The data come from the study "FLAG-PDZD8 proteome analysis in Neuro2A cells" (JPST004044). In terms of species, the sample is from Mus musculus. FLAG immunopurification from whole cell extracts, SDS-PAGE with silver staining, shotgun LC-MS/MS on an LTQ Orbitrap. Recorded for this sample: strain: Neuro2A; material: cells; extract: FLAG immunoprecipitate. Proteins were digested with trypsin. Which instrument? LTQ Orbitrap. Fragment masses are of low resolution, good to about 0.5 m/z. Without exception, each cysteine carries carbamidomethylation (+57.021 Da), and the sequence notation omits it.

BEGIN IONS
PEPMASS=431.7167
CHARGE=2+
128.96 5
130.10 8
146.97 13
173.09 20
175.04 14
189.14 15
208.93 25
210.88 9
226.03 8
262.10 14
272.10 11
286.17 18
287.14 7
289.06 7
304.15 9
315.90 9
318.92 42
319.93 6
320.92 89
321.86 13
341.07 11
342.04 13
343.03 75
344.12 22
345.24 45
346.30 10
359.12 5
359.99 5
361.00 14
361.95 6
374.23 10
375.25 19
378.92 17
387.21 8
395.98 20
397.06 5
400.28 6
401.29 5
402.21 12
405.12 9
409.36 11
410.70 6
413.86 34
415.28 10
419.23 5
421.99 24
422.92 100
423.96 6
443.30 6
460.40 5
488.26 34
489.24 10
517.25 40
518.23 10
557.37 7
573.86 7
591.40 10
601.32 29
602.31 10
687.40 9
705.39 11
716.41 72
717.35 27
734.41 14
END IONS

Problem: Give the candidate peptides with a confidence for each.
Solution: RDSELDK - probable, 95%

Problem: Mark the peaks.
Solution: 262.10 y2; 375.25 y3; 591.40 y5; 272.10 b2; 359.12 b3; 488.26 b4; 601.32 b5; 716.41 b6; 130.10 y1-NH3; 422.92 prec-H2O++; 489.24 b4 iso1; 602.31 b5 iso1; 717.35 b6 iso1

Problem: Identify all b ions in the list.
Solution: b2, b3, b4, b5 and b6.

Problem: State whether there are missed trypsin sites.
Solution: 1, C-terminal to R1.

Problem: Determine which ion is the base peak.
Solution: The ion at m/z 422.92 is prec-H2O++, corresponding to the whole peptide after loss of water.

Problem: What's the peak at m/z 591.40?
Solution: The ion y5 accounts for m/z 591.40: the last 5 residues (SELDK), charge 1+.